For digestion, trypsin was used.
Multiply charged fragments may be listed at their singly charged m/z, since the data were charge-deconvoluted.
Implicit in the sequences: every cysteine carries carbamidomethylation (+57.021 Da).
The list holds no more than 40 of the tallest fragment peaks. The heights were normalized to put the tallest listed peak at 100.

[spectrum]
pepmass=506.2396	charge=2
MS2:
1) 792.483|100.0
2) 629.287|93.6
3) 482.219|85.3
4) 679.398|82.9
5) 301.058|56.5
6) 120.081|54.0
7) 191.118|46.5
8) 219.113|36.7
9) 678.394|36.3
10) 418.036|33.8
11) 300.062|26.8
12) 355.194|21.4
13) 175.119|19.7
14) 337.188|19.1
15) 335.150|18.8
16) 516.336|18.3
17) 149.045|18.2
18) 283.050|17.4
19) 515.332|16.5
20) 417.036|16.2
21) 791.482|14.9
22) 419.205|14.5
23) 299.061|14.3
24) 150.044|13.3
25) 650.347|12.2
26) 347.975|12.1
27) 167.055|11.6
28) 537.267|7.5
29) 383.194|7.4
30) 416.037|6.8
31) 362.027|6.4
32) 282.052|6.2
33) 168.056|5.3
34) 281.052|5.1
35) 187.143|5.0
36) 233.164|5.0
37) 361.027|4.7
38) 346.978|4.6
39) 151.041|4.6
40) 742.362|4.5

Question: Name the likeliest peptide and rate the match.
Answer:
1) (pyro)-QGTLFFCR | high, 99%

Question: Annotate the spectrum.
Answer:
  175.12 y1
  335.15 y2
  482.22 y3
  629.29 y4
  742.36 y5
  383.19 b4
  120.08 Imm-F